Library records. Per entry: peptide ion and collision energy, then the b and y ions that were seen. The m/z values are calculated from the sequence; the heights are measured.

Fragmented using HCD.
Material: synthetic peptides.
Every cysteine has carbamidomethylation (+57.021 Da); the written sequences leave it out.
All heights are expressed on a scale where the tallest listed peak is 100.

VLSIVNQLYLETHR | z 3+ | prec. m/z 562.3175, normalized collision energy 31
818.416,100 y6
655.352,58 y5
931.500,53 y7
213.160,46 b2
1173.601,43 y9
736.896,39 y12^2+
636.838,37 y10^2+
542.268,33 y4
587.304,25 y9^2+
413.226,24 y3
1059.558,21 y8
300.192,19 b3
175.119,18 y1
1272.670,14 y10
312.178,10 y2
693.380,8 y11^2+
793.438,8 y13^2+
530.283,7 y8^2+
409.711,4 y6^2+
466.253,2 y7^2+
754.446,2 b7
328.180,2 y5^2+

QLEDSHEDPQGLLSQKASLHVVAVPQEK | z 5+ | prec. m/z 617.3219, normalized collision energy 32
501.267,100 y4
770.441,43 y7
671.372,36 y6
810.957,17 y15^2+
600.335,12 y5
710.407,12 y20^3+
869.509,12 y8
703.412,11 y13^2+
147.113,11 y1
276.155,11 y2
635.370,10 y18^3+
503.788,7 y9^2+
639.364,6 y12^2+
242.150,5 b2
578.668,5 y16^3+
867.499,4 y16^2+
618.760,4 b11^2+
952.552,4 y18^2+
540.974,3 y15^3+
1006.568,3 y9
616.363,3 y17^3+
526.220,3 b9^2+
748.750,3 y21^3+
404.214,3 y3
791.764,2 y22^3+
560.330,2 y10^2+
477.694,2 b8^2+
675.302,1 b12^2+
435.258,1 y8^2+

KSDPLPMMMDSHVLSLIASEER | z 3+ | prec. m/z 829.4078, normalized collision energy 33
1017.557,100 y9
904.473,76 y8
973.463,63 y17^2+
331.161,58 b3
1116.626,44 y10
704.357,40 y6
591.273,33 y5
685.799,29 b12^2+
735.333,24 b13^2+
541.298,24 b5
817.441,21 y7
304.162,21 y2
1078.531,21 y19^2+
1233.531,19 b11
175.119,15 y1
520.236,12 y4
1340.717,11 y12
791.875,11 b14^2+
1146.499,9 b10
216.134,9 b2
1179.561,7 y21^2+
835.391,7 b15^2+
1253.685,7 y11
670.862,6 y12^2+
385.199,6 b7^2+
859.416,6 y15^2+
627.346,6 y11^2+
769.391,5 b7
1586.784,5 y14
1030.005,5 y18^2+
900.432,5 b8
891.933,4 b16^2+
728.376,3 y13^2+

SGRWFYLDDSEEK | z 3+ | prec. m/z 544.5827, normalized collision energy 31
722.284,100 y6
797.373,71 b6
634.310,53 b5
835.368,48 y7
607.257,30 y5
492.230,25 y4
276.155,18 y2
998.431,9 y8
147.113,9 y1
487.241,8 b4
399.190,8 b6^2+
301.162,5 b3
910.457,5 b7
317.658,4 b5^2+
405.198,3 y3
418.188,3 y7^2+
772.854,2 y12^2+
455.732,2 b7^2+
1025.484,1 b8
744.344,1 y11^2+
499.719,1 y8^2+
145.061,1 b2